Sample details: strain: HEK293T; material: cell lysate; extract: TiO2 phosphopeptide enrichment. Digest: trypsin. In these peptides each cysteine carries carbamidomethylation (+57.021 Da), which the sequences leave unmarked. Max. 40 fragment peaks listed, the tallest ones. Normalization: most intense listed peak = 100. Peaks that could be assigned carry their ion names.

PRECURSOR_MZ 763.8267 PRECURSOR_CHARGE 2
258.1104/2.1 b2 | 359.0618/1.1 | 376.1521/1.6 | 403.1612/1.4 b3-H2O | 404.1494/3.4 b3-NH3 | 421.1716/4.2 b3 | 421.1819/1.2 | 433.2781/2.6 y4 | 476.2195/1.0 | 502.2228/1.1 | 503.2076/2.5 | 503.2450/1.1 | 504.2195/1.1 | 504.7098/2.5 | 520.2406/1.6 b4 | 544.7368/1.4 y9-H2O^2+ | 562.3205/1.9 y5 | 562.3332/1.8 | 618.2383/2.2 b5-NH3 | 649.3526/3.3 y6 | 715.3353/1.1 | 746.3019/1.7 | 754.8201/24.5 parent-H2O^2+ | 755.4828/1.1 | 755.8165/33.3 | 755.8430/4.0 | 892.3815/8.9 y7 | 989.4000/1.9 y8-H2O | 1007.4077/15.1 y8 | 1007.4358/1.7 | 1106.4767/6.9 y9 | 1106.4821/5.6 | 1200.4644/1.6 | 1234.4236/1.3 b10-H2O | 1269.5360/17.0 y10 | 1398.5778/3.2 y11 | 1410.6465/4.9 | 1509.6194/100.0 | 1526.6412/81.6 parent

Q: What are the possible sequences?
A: QEYVDY[Phospho]SESAKK (confident)

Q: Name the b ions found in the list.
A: b2, b3 and b4.